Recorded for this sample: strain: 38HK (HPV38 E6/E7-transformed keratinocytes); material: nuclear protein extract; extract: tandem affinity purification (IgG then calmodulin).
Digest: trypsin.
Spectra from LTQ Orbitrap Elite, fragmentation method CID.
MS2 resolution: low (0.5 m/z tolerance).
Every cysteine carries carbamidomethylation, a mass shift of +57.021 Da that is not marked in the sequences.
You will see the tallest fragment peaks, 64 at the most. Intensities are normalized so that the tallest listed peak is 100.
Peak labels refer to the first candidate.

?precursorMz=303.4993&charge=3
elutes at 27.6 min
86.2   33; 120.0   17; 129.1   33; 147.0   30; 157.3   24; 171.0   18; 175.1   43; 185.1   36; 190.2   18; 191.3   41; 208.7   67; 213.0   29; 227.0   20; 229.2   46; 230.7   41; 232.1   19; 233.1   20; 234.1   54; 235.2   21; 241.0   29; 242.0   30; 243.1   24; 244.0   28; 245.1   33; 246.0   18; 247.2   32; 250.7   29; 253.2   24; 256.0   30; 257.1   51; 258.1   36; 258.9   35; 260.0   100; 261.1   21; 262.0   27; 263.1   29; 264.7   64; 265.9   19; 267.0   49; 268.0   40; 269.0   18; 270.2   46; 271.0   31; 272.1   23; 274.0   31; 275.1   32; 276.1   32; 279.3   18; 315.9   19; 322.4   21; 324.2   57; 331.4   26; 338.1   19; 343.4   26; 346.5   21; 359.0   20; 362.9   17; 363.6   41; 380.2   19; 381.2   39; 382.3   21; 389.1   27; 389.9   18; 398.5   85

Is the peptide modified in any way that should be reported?
Nope.

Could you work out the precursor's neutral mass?
907.476 Da, found by subtracting 1.00728 from the m/z and multiplying the difference by 3.

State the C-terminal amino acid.
Lysine (K).

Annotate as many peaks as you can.
  86.2 Imm-L/I
  120.0 Imm-F
  147.0 y1
  234.1 y2
  264.7 b4 2+
  270.2 b2
  338.1 b5 2+
  381.2 y3
  398.5 y6 2+

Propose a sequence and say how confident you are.
1. LREEFSK | confident

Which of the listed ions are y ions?
y1, y2, y3 and y6.

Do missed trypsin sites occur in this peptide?
1 missed, following R2.

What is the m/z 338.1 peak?
The ion b5 2+ accounts for m/z 338.1: the first 5 residues (LREEF), charge 2+.

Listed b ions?
b2, b4 and b5.